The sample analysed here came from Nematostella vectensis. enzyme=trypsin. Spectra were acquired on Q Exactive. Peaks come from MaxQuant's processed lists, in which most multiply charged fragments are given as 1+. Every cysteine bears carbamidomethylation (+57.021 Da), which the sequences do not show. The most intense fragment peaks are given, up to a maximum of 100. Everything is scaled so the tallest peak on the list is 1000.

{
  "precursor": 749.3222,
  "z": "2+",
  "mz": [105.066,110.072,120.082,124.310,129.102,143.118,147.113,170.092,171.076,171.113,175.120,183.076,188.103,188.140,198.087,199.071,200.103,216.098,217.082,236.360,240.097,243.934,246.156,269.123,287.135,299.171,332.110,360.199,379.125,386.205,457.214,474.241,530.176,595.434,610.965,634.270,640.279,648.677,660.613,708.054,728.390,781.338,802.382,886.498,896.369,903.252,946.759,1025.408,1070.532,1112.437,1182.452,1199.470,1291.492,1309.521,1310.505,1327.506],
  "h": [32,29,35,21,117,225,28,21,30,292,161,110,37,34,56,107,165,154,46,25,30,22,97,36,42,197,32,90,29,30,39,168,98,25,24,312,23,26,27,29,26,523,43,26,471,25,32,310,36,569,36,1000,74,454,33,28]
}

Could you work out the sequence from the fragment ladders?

With a charge of 2+, the precursor at m/z 749.3222 amounts to 1496.630 Da as a neutral molecule.

The y series goes from the C-terminus, and its starting value is water plus a proton (19.018):
y1 175.120: +156.102 = R
y2 246.156: +71.036 = A
y3 360.199: +114.043 = N
y4 474.241: +114.042 = N
y5 634.270: +160.029 = C(+57.02)
y6 781.338: +147.068 = F
y7 896.369: +115.031 = D
y8 1025.408: +129.039 = E
y9 1112.437: +87.029 = S
y10 1199.470: +87.033 = S
Final y -> MH+: 298.17 = residues left unassigned

b ions, from the N-terminus, starting at a proton (1.007):
b2 171.113: +170.106 = a mass that would fit A + V, or G + L/I
b3 299.171: +128.058 = Q
b4 386.205: +87.034 = S

Sequence with mass gaps: <gap 170.106>QSSEDFCNNAR.

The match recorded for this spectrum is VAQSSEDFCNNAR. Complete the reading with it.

- VA: calculated 170.106, observed 170.106
Peptide mass: 1496.631 Da (calculated).

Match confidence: confident
What each peak is: imm F = 120.082, a2 = 143.118, b2 = 171.113, y1 = 175.120, internal QS-28 = 188.103, internal QS-18 = 198.087, internal SE-18 = 199.071, internal AQ = 200.103, internal QS = 216.098, internal SE = 217.082, y2 = 246.156, internal AQS-18 = 269.123, internal AQS = 287.135, b3 = 299.171, internal SED = 332.110, y3 = 360.199, b4 = 386.205, y4-17 = 457.214, y4 = 474.241, y5 = 634.270, y6 = 781.338, y7 = 896.369, y8 = 1025.408, y9 = 1112.437, y10-17 = 1182.452, y10 = 1199.470, y11-18 = 1309.521, y11-17 = 1310.505